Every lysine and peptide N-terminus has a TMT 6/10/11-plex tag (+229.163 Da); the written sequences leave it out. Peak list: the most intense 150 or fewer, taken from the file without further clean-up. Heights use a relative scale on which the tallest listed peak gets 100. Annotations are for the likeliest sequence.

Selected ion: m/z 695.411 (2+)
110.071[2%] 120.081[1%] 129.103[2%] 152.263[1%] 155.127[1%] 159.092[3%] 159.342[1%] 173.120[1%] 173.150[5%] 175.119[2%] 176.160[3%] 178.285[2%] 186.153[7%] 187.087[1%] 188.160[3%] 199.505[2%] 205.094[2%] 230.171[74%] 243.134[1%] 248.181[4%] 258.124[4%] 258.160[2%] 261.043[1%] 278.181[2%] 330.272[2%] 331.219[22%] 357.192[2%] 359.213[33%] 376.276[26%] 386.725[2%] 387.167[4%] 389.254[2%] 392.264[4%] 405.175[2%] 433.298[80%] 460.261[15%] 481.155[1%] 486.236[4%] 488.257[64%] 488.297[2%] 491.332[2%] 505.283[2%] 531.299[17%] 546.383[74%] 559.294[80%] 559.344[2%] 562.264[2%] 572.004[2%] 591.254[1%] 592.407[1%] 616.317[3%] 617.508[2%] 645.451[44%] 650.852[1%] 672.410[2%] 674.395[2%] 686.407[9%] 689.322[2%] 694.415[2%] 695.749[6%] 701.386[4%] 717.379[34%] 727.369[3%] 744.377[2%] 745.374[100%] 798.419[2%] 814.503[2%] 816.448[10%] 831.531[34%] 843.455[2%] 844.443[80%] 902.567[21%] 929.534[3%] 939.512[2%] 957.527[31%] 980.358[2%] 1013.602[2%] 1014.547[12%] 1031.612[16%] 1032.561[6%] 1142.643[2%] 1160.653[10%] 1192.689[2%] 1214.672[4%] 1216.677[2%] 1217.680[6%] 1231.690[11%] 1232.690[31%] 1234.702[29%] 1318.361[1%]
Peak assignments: 376.276 y1 +K, 433.298 y2 +G, 546.383 y3 +I, 645.451 y4 +V, 831.531 y5 +W, 902.567 y6 +A, 1031.612 y7 +E, 359.213 b1 +E, 488.257 b2 +E, 559.294 b3 +A, 745.374 b4 +W, 844.443 b5 +V, 957.527 b6 +I, 1014.547 b7 +G, 814.503 y5-NH3, 1013.602 y7-H2O, 727.369 b4-H2O, 939.512 b6-H2O, 331.219 a1, 460.261 a2, 531.299 a3, 717.379 a4, 816.448 a5, 929.534 a6, 686.407 parent-H2O++, 258.124 int AW, 357.192 int AWV, 387.167 int EAW, 486.236 int EAWV, 159.092 immonium W, 230.171 cleaved tag
Best candidate: EEAWVIGK (near certain, 99%)
Modified residues: only the fixed ones; Calculated mass: 1388.8069 Da; Bonds covered: 7 of 7

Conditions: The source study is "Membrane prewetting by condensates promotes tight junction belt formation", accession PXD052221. Material from Canis lupus familiaris was analysed. Recorded for this sample: strain: MDCK-II. Digested with trypsin. Spectra from Orbitrap Fusion Lumos.